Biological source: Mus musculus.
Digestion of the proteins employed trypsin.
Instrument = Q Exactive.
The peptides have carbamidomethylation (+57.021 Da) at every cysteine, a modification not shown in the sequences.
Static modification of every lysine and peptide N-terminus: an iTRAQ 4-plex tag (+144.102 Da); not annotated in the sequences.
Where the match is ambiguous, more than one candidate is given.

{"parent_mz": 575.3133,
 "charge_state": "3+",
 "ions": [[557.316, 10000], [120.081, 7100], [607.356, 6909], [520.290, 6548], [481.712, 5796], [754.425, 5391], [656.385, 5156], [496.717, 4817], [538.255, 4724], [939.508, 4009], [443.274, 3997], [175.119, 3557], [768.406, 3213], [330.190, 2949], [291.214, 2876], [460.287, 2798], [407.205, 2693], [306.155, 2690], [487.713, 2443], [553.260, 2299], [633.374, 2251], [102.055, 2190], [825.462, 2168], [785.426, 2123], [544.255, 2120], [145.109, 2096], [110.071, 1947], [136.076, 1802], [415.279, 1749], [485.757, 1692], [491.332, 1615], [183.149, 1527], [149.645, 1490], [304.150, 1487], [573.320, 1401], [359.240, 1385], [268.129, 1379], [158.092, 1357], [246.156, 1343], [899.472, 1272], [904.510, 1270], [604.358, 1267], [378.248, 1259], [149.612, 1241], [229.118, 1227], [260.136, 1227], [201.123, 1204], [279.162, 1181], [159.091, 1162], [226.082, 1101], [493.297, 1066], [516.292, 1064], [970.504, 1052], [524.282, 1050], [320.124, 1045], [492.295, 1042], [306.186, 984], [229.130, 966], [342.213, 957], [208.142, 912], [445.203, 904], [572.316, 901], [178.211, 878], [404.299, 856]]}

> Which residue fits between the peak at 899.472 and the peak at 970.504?
The spacing comes out at 71.032. That corresponds to alanine (A), residue mass 71.037.

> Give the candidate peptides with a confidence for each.
ANINVENAFFTLAR (almost certain, 99%)

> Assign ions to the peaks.
557.316,b4
120.081,immonium F
607.356,y5
754.425,y6
656.385,b5
939.508,y8
443.274,b3
175.119,y1
768.406,b6-17
330.190,b2
460.287,y4
102.055,immonium E
825.462,y7
785.426,b6
145.109,intact tag
415.279,a3
359.240,y3
158.092,y1-17
246.156,y2
899.472,b7
229.118,internal VE
201.123,internal VE-28
970.504,b8
229.130,y2-17
342.213,y3-17

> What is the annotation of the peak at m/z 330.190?
The m/z 330.190 peak is b2, meaning the first 2 residues (AN), charge 1+.

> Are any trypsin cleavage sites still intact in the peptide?
Zero.

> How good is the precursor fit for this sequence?
By calculation the m/z is 575.3131, which means an error of +0.3 ppm.